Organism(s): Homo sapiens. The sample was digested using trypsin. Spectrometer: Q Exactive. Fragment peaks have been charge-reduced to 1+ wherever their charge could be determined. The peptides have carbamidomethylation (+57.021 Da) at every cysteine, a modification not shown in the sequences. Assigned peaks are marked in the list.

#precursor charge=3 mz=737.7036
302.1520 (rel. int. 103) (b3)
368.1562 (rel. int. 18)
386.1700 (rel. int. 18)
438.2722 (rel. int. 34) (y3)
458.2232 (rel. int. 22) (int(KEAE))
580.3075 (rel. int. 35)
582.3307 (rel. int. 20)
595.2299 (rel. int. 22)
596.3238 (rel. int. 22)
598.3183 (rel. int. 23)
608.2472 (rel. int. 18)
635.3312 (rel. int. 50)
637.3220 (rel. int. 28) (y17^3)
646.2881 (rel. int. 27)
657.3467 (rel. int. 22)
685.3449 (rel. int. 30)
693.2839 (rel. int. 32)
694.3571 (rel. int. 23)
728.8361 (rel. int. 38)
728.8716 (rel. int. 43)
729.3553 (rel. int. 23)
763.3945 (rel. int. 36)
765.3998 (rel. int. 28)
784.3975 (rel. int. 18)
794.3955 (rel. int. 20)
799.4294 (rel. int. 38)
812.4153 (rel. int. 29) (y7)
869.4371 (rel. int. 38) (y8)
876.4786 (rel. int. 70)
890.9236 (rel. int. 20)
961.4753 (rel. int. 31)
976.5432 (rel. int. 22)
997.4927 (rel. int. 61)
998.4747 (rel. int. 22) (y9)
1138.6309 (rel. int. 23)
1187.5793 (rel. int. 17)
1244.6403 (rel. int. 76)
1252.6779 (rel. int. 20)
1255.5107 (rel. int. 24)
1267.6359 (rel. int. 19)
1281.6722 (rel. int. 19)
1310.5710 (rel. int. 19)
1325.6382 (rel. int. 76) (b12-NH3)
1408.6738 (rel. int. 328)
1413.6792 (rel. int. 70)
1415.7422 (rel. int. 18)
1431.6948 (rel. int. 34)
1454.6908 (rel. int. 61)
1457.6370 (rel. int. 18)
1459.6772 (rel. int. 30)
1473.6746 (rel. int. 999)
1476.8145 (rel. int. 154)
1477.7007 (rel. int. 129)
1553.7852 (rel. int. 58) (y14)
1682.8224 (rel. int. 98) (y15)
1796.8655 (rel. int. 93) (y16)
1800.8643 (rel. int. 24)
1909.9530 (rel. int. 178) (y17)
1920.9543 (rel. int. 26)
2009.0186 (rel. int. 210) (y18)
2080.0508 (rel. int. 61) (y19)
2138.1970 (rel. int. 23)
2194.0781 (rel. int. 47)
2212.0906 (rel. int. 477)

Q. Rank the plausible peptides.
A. MAVLNEQVKEAEGSSAEYKK (99%)